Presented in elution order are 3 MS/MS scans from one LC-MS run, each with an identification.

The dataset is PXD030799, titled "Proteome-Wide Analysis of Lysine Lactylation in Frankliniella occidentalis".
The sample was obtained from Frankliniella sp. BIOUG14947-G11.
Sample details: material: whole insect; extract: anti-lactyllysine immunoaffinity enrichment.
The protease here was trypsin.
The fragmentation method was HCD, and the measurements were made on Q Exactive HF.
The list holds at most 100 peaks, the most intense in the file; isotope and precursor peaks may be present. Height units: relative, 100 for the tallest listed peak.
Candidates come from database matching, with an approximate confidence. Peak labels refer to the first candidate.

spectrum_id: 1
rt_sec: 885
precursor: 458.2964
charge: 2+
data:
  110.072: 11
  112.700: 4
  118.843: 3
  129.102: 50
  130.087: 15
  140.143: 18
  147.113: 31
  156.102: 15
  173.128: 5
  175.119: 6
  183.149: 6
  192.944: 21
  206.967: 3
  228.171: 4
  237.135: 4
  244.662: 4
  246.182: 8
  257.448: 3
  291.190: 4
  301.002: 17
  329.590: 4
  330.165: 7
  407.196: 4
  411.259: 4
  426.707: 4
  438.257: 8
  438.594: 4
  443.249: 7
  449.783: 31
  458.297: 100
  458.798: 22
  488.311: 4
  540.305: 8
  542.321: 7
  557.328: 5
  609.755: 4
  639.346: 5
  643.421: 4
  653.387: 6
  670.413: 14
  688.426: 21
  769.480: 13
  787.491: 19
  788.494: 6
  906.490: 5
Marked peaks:
- 458.30: p^2
- 129.10: y1-18
- 449.78: p-17^2
- 147.11: y1
- 458.80: p^2 iso1
- 688.43: y5
- 787.49: y6
- 130.09: y1-17
- 670.41: b5
- 769.48: b6
- 246.18: y2
- 540.31: b4-17
- 443.25: int K[Lactyl]EI
- 330.17: int K[Lactyl]E
- 542.32: int VK[Lactyl]EI
- 653.39: b5-17
- 788.49: y6 iso1
- 557.33: b4
- 411.26: b3-17
- 228.17: b2
- 488.31: y4
Best hit: KVK[Lactyl]EIVK
Posterior probability: 0.90
Modifications: lactylation on K3
Measured neutral mass: 914.578 Da
Order not fixed by the main ion series: none

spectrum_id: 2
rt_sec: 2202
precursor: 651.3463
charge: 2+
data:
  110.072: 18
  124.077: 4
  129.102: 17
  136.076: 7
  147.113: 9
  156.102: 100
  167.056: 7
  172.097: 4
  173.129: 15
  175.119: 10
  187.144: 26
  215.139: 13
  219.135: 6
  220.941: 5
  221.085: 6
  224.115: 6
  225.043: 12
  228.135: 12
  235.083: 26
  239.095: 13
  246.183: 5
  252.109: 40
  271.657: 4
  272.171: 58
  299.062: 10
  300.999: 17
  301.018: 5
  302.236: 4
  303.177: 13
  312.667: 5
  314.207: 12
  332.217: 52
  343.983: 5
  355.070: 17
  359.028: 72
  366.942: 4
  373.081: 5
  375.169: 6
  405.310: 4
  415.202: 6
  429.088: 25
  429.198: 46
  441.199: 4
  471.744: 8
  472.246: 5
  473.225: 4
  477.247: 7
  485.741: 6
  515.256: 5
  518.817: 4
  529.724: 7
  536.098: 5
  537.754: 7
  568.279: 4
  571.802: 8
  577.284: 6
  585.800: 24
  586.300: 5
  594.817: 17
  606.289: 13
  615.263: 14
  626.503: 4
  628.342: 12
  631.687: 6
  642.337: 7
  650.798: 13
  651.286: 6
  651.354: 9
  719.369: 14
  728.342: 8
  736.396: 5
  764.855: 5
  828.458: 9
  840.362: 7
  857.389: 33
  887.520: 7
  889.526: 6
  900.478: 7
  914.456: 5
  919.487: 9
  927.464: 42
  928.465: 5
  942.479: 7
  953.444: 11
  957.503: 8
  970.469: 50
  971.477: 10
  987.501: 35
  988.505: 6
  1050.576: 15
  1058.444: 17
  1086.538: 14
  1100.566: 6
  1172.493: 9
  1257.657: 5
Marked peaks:
- 332.22: y2
- 970.47: b8
- 429.20: b7^2
- 252.11: b2
- 857.39: b7
- 235.08: b2-17
- 585.80: b9^2
- 110.07: immonium H
- 1050.58: y8
- 719.37: int PEHIEI
- 615.26: b5
- 606.29: int PEHIE
- 314.21: y2-18
- 953.44: b8-17
- 971.48: b8 iso1
- 728.34: b6
- 477.25: int PEHI
- 642.34: p-18^2
- 942.48: a8
- 840.36: b7-17
- 485.74: b8^2
- 577.28: b9-17^2
- 224.12: a2
- 586.30: b9^2 iso1
Best hit: NHPEHIEIK[Lactyl]L
Posterior probability: 0.90
Modifications: lactylation on K9
From protein: Glycerol-3-phosphate dehydrogenase [NAD(+)] (LOC113217463, A0A6J1TNT5)
Location: 345-354
Measured neutral mass: 1300.678 Da
Order not fixed by the main ion series: N1-H2, P3-H5

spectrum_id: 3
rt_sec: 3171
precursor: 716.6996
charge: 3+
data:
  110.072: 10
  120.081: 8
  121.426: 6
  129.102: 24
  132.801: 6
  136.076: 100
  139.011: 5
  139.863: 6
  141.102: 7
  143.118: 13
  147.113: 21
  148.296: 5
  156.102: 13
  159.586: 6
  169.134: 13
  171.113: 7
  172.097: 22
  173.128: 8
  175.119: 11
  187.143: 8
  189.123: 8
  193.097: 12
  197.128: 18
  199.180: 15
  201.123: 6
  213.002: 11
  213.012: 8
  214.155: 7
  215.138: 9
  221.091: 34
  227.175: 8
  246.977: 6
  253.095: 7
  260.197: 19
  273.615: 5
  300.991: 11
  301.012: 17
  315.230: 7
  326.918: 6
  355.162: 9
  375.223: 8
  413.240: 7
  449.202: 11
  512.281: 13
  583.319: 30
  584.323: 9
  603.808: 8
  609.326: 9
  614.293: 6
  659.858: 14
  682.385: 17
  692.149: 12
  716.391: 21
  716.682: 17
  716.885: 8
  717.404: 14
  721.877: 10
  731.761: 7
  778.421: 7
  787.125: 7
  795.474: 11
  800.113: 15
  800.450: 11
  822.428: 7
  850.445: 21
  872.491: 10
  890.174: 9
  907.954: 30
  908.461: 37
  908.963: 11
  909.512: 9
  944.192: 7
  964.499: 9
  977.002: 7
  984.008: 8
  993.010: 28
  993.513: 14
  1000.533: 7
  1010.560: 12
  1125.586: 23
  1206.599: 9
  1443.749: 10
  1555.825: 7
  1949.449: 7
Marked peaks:
- 136.08: immonium Y
- 221.09: b2
- 583.32: y5
- 129.10: y1-18
- 1125.59: y10
- 147.11: y1
- 260.20: y2
- 682.39: y6
- 512.28: y4
- 1010.56: y9
- 193.10: a2
- 449.20: b4
- 795.47: y7
- 110.07: immonium H
- 584.32: y5 iso1
- 909.51: y8
- 375.22: y3
Best hit: YGLDGSITK[hydroxyisobutyryl]DTNLVAHDLK via the M+2 peak
Posterior probability: 0.90
Modifications: hydroxyisobutyrylation on K9
From protein: Apolipophorins (LOC113210405, A0A9C6UD72)
Location: 1155-1173
Measured neutral mass: 2147.077 Da (M+2 peak)
Order not fixed by the main ion series: Y1-G2, L3-D4, G5-K9